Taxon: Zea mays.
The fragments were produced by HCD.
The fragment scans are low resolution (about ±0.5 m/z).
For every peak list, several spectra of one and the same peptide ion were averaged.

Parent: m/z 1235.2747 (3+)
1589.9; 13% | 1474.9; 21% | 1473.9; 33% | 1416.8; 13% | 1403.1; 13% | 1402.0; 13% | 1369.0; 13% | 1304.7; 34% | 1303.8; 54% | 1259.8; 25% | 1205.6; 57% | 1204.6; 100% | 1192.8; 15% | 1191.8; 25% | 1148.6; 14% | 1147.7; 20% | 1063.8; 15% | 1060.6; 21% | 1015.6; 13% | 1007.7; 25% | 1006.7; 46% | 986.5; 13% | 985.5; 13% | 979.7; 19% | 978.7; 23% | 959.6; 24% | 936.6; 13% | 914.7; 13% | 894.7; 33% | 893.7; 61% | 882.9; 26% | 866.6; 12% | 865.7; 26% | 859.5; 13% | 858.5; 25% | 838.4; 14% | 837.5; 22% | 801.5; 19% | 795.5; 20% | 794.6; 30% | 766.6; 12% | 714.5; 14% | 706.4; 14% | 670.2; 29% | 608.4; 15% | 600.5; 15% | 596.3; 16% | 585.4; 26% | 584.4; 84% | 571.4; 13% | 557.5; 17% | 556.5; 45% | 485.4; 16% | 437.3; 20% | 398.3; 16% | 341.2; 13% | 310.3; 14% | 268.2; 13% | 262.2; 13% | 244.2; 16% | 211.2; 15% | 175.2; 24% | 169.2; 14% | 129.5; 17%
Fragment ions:
175.2,y(1)
437.3,y(3)
600.5,y(4)
714.5,y(5)
801.5,y(6)
858.5,y(7)
959.6,y(8)
1060.6,y(9)
1147.7,y(10)
1204.6,y(11)
1303.8,y(12)
1416.8,y(13)
1473.9,y(14)
398.3,b(3)
485.4,b(4)
584.4,b(5)
794.6,b(7)
893.7,b(8)
1006.7,b(9)
1063.8,b(10)
1191.8,b(11)
670.2,b(12)++
556.5,a(5)
766.6,a(7)
978.7,a(9)
865.7,b(15)++ or a(8)
585.4,b(5) iso1
859.5,y(7) iso1
894.7,b(8) iso1
1007.7,b(9) iso1
1148.6,y(10) iso1
1192.8,b(11) iso1
1205.6,y(11) iso1
1304.7,y(12) iso1
1474.9,y(14) iso1
Best match: RIQSVPLVIGQFMEMVDGN(+0.98)N(+0.98)GIVGSTTGSNYYVR - medium, 75%; or RIQSVPLVIGQ(+0.98)FMEMVDGNN(+0.98)GIVGSTTGSNYYVR - very low, 15%